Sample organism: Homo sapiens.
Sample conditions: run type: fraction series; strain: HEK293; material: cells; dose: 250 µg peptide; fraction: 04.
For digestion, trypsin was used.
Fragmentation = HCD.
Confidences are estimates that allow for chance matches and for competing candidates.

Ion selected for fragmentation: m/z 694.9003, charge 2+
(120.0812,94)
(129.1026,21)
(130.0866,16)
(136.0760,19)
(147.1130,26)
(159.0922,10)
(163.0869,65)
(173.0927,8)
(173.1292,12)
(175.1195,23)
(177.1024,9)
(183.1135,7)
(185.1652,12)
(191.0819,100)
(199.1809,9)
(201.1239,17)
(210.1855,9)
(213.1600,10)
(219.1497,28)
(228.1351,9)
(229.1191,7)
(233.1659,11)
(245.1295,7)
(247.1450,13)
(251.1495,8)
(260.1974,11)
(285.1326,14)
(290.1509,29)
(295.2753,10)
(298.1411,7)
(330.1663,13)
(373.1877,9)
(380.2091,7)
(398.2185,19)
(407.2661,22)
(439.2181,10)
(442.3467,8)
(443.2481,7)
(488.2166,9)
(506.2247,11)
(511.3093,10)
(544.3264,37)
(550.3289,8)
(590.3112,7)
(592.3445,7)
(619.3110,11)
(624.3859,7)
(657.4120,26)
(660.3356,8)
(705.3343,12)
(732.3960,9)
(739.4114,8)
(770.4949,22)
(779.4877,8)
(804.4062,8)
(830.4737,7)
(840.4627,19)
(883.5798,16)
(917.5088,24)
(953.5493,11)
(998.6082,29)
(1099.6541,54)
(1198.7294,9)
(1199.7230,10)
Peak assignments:
ion	m/z
imm(F)	120.0812
y1-H2O	129.1026
y1-NH3	130.0866
y1	147.1130
a1	163.0869
internal-VT-CO	173.1292
internal-VT-H2O	183.1135
b1	191.0819
internal-VT	201.1239
internal-DL	229.1191
internal-LH	251.1495
y2	260.1974
b2	290.1509
internal-TDL	330.1663
b3-H2O	373.1877
internal-LHF	398.2185
y3	407.2661
internal-TDLL	443.2481
b4-H2O	488.2166
b4	506.2247
y4	544.3264
y9^2	550.3289
b5	619.3110
y5	657.4120
b6	732.3960
y6	770.4949
y7	883.5798
y8	998.6082
y9	1099.6541
y10	1198.7294
y10 iso1	1199.7230
Proposed peptides:
1. [+43.0058]-FVTDLLLHFIK, probability 0.99
Precursor error: -0.2 ppm; Explained intensity: 67%; Residues whose order the peaks leave open: none